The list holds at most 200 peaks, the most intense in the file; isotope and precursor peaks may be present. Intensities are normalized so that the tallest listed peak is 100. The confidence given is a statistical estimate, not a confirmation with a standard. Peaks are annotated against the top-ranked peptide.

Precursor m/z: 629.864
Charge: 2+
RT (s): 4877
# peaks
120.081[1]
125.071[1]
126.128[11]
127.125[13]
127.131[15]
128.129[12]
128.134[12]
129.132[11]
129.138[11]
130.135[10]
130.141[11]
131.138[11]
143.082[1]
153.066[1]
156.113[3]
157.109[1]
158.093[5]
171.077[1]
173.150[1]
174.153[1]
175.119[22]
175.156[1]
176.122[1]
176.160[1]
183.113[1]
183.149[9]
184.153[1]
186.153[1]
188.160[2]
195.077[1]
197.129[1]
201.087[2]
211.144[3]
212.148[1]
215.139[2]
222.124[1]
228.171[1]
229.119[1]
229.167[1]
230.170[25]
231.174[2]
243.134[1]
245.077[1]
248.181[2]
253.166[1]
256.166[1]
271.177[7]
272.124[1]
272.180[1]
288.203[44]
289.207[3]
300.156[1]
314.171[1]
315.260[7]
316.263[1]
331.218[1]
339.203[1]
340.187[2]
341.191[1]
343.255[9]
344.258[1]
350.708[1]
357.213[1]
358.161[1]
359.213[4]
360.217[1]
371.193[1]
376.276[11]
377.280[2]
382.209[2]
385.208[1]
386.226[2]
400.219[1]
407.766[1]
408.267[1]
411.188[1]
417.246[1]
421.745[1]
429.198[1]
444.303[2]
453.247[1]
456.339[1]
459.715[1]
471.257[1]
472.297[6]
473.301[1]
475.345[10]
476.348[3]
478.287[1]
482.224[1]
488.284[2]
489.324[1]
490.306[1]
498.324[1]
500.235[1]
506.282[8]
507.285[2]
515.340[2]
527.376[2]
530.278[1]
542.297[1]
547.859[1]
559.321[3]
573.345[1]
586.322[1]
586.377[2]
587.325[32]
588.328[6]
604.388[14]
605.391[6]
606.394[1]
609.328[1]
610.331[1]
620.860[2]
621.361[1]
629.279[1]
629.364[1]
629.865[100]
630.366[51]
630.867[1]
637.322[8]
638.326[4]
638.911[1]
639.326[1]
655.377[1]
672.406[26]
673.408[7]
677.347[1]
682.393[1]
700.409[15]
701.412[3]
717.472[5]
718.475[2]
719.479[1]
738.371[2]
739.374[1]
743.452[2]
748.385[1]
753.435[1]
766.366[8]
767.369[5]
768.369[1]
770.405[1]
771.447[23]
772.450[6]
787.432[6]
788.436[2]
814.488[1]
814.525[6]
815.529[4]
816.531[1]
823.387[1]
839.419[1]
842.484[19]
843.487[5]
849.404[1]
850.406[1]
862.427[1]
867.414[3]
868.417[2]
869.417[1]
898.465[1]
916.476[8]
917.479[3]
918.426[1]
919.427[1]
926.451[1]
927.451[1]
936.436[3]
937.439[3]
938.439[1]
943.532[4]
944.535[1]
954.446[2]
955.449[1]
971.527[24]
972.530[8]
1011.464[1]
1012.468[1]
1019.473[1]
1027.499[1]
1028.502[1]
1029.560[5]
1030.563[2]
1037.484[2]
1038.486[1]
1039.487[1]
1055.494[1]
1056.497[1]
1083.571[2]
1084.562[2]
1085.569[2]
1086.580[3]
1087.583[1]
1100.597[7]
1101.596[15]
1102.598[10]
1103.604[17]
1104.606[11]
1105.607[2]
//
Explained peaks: 175.12 [y1], 288.20 [y2], 417.25 [y3], 488.28 [y4], 559.32 [y5], 672.41 [y6], 787.43 [y7], 916.48 [y8], 343.26 [b1], 472.30 [b2], 587.33 [b3], 700.41 [b4], 771.45 [b5], 842.48 [b6], 971.53 [b7], 157.11 [y1-H2O], 158.09 [y1-NH3], 271.18 [y2-NH3], 400.22 [y3-NH3], 471.26 [y4-NH3], 542.30 [y5-NH3], 655.38 [y6-NH3], 770.41 [y7-NH3], 898.47 [y8-H2O], 682.39 [b4-H2O], 753.44 [b5-H2O], 315.26 [a1], 444.30 [a2], 743.45 [a5], 814.49 [a6], 943.53 [a7], 620.86 [parent-H2O++], 629.87 [parent++], 143.08 [int AA], 201.09 [int AE], 215.14 [int EI-CO], 229.12 [int DL], 243.13 [int EI], 245.08 [int ED], 256.17 [int LAA], 272.12 [int AAE], 300.16 [int DLA], 314.17 [int AEI], 358.16 [int EDL], 371.19 [int DLAA], 385.21 [int LAAE], 429.20 [int EDLA], 230.17 [whole tag], 126.13 [reporter ion], 127.13 [reporter ion], 127.13 [reporter ion], 128.13 [reporter ion], 128.13 [reporter ion], 129.13 [reporter ion], 129.14 [reporter ion], 130.14 [reporter ion], 130.14 [reporter ion], 131.14 [reporter ion], 176.12 [y1 M+1], 231.17 [whole tag M+1], 272.18 [y2-NH3 M+1], 289.21 [y2 M+1], 316.26 [a1 M+1], 344.26 [b1 M+1], 473.30 [b2 M+1], 588.33 [b3 M+1], 621.36 [parent-H2O++ M+1], 630.37 [parent++ M+1], 630.87 [parent++ M+2], 673.41 [y6 M+1], 701.41 [b4 M+1], 772.45 [b5 M+1], 788.44 [y7 M+1], 843.49 [b6 M+1], 917.48 [y8 M+1], 944.54 [a7 M+1], 972.53 [b7 M+1]
Top hit: (+229.16)-LEDLAAEIR - 99%
PTMs: a TMT 6/10/11-plex tag on the N-terminus
Molecular formula: C52[13C]4H96N13[15N]O18
Calculated monoisotopic mass: 1257.7132 Da
Explained intensity: 69%
Bond coverage: 8 of 8
Source protein: histidine--tRNA ligase (HisRS, Q8IQX8)
Position in protein: 549-557
Taxon: Drosophila melanogaster
Order not shown by the fragments: none

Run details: The material is from Drosophila melanogaster. Recorded for this sample: run type: fraction series; strain: w1118; material: thorax (skeletal muscle), male; mixed conditions: age 1 week and 8 weeks; fraction: 12. Digested with trypsin. Precursors were fragmented using HCD; instrument: Orbitrap Fusion.